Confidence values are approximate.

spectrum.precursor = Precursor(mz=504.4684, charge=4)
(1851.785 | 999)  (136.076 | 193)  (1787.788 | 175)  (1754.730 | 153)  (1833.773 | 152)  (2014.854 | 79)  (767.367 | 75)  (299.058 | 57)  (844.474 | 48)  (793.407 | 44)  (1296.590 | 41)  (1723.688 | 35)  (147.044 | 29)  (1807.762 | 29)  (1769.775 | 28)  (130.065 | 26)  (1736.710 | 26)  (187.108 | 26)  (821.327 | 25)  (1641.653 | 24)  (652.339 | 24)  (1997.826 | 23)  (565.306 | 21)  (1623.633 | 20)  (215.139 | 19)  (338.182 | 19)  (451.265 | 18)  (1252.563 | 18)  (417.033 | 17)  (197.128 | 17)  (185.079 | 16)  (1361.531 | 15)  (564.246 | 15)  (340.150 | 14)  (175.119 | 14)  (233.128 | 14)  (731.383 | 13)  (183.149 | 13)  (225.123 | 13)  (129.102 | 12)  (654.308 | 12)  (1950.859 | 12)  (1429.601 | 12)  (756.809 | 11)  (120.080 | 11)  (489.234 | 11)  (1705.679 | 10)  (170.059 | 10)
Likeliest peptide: YPIEHGIITNWDDM[+15.9949]EK, carrying a calcium ion in place of two protons (+37.947 Da) at an undetermined site
Estimated probability: 35%
Precursor neutral mass: 2013.844 Da
Assignments: y15 = 1851.785, immonium Y = 136.076, y15-64 = 1787.788, y14 = 1754.730, y15-18 = 1833.773, precursor = 2014.854, y14-18 = 1736.710, y13^2 = 821.327, y13 = 1641.653, y13-18 = 1623.633, internal IT = 215.139, internal IT-18 = 197.128, a2 = 233.128, y1-18 = 129.102, y12^2 = 756.809

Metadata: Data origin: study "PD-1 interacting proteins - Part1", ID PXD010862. Species of origin: Mus musculus. Recorded for this sample: material: CD4+ effector T cells; extract: Strep-Tactin affinity purification of PD-1 complexes. Proteins were proteolysed with trypsin. Spectra were acquired on Orbitrap Fusion Lumos. Fragment m/z values are singly charged equivalents where a charge could be assigned, and as recorded otherwise.